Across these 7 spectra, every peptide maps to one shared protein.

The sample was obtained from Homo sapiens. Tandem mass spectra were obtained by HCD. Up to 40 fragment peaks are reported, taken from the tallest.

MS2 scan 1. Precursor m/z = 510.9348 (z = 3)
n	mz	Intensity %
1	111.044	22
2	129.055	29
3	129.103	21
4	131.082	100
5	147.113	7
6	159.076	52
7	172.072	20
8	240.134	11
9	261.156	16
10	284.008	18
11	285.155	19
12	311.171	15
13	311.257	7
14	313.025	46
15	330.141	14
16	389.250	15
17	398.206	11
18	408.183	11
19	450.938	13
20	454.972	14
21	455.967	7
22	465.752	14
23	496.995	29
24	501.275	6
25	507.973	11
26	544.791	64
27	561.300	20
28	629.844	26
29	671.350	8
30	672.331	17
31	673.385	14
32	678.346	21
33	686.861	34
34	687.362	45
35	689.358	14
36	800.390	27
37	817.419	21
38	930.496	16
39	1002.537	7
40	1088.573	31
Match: SANGISAIQQGDKNK [confident, 99%]
Matched peaks:
129.103	y1-18
131.082	y2^2+
147.113	y1
159.076	b2
172.072	int NG
261.156	y2
285.155	int NGI
330.141	b4
389.250	y3
465.752	y8^2+
501.275	y9^2+
544.791	y10^2+
561.300	y5
629.844	y12^2+
671.350	y6-18
672.331	y6-17
678.346	y13-17^2+
686.861	y13^2+
687.362	y13^2+ M+1
689.358	y6
800.390	y7-17
817.419	y7
930.496	y8
1088.573	y10

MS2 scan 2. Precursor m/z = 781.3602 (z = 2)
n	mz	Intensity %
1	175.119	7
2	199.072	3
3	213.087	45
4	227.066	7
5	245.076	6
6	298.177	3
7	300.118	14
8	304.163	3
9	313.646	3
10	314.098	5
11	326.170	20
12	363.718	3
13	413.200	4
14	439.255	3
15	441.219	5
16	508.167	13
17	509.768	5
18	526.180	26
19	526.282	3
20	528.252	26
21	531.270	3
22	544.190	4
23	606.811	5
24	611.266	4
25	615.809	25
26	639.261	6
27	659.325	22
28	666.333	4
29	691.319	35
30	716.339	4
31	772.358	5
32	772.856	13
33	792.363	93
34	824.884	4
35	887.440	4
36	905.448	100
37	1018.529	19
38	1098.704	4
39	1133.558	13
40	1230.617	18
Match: EDSPDILTYSHER [confident, 99%]
Matched peaks:
175.119	y1
213.087	int PD
227.066	b2-18
245.076	b2
300.118	int DSP
304.163	y2
314.098	b3-18
326.170	int PDI
413.200	int SPDI
439.255	int PDIL
441.219	y3
509.768	y8^2+
526.180	b5-18
528.252	y4
544.190	b5
606.811	y10-18^2+
615.809	y10^2+
639.261	b6-18
659.325	y11^2+
691.319	y5
772.358	p-18^2+
772.856	p-17^2+
792.363	y6
887.440	y7-18
905.448	y7
1018.529	y8
1133.558	y9
1230.617	y10

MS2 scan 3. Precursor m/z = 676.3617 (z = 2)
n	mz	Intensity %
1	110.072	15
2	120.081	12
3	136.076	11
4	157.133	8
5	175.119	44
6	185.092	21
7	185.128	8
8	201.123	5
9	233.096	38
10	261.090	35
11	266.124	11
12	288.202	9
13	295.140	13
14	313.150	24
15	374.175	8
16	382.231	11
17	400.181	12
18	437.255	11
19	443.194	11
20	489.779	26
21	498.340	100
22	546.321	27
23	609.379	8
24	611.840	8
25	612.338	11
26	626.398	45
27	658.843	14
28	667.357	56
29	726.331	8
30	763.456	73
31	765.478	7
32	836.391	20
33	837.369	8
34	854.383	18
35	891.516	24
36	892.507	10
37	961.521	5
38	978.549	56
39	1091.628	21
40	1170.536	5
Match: EMLSQHQPIIR [confident, 99%]
Matched peaks:
110.072	Imm-H
175.119	y1
201.123	int LS
233.096	a2
261.090	b2
266.124	int QH
288.202	y2
374.175	b3
382.231	y6^2+
443.194	b4-18
489.779	y8^2+
498.340	y4
546.321	y9^2+
609.379	y5-17
611.840	y10^2+
612.338	y10^2+ M+1
626.398	y5
667.357	p-18^2+
726.331	b6
763.456	y6
854.383	b7
891.516	y7
961.521	y8-17
978.549	y8
1091.628	y9

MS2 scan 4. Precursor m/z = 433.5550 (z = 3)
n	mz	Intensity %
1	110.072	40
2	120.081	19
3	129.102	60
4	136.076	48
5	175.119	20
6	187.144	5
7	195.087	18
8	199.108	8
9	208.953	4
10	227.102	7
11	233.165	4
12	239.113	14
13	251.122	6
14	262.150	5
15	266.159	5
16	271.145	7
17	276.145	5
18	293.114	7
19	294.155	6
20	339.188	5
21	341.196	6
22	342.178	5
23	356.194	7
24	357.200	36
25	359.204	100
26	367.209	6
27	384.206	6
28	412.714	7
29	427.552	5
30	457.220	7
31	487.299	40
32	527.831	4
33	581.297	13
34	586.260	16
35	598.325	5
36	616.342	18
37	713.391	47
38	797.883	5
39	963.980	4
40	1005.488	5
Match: HGVYEPEKPSR [confident, 99%]
Matched peaks:
110.072	Imm-H
136.076	Imm-Y
175.119	y1
195.087	b2
199.108	int EP-28
227.102	int EP
262.150	y2
266.159	a3
276.145	b3-18
293.114	int YE
294.155	b3
341.196	y3-18
342.178	y3-17
357.200	y6^2+
359.204	y3
412.714	y7-18^2+
427.552	p-18^3+
457.220	b4
487.299	y4
581.297	y10^2+
586.260	b5
598.325	y5-18
616.342	y5
713.391	y6
1005.488	y8

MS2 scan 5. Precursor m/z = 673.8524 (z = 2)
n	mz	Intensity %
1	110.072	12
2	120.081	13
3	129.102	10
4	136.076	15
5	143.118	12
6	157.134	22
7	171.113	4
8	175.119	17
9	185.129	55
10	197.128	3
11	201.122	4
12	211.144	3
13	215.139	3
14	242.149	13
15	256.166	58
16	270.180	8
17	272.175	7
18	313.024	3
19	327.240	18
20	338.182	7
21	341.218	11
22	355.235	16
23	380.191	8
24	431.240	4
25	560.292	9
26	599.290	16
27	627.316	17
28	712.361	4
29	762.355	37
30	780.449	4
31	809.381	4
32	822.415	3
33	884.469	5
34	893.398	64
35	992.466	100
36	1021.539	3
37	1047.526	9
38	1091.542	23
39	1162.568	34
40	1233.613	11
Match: IAAVVMYNFYR [confident, 99%]
Matched peaks:
120.081	Imm-F
136.076	Imm-Y
143.118	int AV-28
157.134	a2
171.113	int AV
175.119	y1
185.129	b2
242.149	int AAV
256.166	b3
270.180	int AVV
327.240	a4
338.182	y2
341.218	int AAVV
355.235	b4
599.290	y4
762.355	y5
893.398	y6
992.466	y7
1091.542	y8
1162.568	y9
1233.613	y10

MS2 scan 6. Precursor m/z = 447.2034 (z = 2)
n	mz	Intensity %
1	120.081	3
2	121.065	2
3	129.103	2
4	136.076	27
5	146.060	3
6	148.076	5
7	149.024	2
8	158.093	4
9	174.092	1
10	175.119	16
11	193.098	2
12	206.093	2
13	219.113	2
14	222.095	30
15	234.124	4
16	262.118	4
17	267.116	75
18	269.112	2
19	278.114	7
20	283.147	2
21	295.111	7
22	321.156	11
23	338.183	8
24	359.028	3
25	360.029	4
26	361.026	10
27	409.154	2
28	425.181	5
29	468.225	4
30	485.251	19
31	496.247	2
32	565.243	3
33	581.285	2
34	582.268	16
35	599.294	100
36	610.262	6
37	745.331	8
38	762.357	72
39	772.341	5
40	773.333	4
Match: MYNFYR [confident, 99%]
Matched peaks:
120.081	Imm-F
136.076	Imm-Y
158.093	y1-17
175.119	y1
234.124	int NF-28
262.118	int NF
267.116	a2
278.114	int YN
295.111	b2
321.156	y2-17
338.183	y2
409.154	b3
425.181	int YNF
468.225	y3-17
485.251	y3
581.285	y4-18
582.268	y4-17
599.294	y4
745.331	y5-17
762.357	y5

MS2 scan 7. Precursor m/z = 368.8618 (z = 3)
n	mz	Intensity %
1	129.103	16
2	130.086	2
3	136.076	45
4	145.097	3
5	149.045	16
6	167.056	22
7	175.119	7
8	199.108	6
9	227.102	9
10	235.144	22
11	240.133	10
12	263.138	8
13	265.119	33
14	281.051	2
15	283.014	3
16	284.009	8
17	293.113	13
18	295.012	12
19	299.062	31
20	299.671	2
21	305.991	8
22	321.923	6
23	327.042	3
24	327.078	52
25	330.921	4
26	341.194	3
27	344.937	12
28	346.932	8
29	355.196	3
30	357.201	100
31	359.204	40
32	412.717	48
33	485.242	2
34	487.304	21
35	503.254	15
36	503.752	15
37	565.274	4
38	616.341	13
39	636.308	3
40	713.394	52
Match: VYEPEKPSR [confident, 99%]
Matched peaks:
136.076	Imm-Y
175.119	y1
199.108	int EP-28
227.102	int EP
235.144	a2
263.138	b2
265.119	int YE-28
293.113	int YE
299.671	y5-18^2+
341.194	y3-18
355.196	int PEK
357.201	y6^2+
359.204	y3
412.717	y7-18^2+
487.304	y4
503.254	y8^2+
503.752	y8^2+ M+1
616.341	y5
713.394	y6

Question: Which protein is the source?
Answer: Fanconi anemia group M protein (FANCM, Q8IYD8).